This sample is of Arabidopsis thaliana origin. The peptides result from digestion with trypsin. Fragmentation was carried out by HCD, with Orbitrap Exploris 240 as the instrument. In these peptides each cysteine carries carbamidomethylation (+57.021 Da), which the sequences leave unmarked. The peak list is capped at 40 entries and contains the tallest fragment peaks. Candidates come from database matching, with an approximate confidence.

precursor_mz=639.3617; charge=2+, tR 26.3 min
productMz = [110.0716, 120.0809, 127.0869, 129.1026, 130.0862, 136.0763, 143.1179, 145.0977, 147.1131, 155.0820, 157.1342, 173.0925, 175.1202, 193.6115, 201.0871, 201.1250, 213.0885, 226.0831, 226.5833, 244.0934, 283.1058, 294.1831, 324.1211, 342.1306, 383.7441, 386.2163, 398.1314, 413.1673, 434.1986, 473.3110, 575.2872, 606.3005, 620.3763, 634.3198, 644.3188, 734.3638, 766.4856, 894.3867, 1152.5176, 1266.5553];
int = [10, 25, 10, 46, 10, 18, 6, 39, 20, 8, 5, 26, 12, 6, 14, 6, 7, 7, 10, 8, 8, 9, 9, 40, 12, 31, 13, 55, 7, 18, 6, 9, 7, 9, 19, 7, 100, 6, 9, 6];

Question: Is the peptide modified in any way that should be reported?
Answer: Yep: cyclisation to pyroglutamate on the N-terminus.

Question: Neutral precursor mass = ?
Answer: Result 1276.709 Da; calc: (m/z − 1.00728) × 2.

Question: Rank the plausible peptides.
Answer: (-17.03)-QTEAVPPVPTKK
Est. probability: 99%

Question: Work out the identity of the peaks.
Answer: 147.1131 [y(1)], 473.3110 [y(4)], 766.4856 [y(7)], 383.7441 [y(7)++], 213.0885 [b(2)], 342.1306 [b(3)], 413.1673 [b(4)], 129.1026 [y(1)-H2O], 130.0862 [y(1)-NH3], 324.1211 [b(3)-H2O], 173.0925 [EA-CO internal], 201.0871 [EA internal], 294.1831 [VPP internal], 620.3763 [PPVPTK internal]

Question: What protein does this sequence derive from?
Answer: Probable elongation factor 1-gamma 2 (At1g57720, Q9FVT2), residues 208 to 219; the same sequence is also encoded elsewhere (other genes: 3).

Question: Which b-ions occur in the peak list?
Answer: b2, b3 and b4.